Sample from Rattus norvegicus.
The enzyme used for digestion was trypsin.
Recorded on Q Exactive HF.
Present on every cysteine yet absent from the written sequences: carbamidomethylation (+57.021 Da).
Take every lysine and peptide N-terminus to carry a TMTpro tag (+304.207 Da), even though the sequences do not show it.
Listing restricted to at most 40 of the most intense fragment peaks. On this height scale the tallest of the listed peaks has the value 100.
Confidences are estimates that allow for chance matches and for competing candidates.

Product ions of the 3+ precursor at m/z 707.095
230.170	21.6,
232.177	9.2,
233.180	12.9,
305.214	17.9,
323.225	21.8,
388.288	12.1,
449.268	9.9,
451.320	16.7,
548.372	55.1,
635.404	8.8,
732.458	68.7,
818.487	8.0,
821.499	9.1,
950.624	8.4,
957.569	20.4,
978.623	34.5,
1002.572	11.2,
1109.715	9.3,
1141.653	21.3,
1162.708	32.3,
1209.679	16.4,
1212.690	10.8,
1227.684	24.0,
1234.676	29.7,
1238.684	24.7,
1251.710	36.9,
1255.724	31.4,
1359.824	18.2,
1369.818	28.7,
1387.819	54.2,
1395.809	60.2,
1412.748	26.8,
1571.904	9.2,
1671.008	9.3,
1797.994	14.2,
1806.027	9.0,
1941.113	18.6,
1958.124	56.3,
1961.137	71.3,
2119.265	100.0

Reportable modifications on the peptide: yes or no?
Modifications to report: none.

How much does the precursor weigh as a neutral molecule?
2118.263 Da, obtained as 3 × (m/z − 1.00728).

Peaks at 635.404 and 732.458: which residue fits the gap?
The spacing comes out at 97.054. That corresponds to proline (P), residue mass 97.053.

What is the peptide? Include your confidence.
GSPKPSPQPSPK
How sure: 0.99
Runners-up: none

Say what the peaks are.
precursor at 2119.265 | y4 at 732.458 | y2 at 548.372 | b8 at 1387.819 | b4 at 978.623 | b6 at 1162.708 | b8-H2O at 1369.818 | y8 at 1141.653 | y6 at 957.569 | a8 at 1359.824 | whole tag at 305.214 | y1 at 451.320 | b2 at 449.268 | y10 at 1671.008 | b10 at 1571.904 | y3 at 635.404 | a4 at 950.624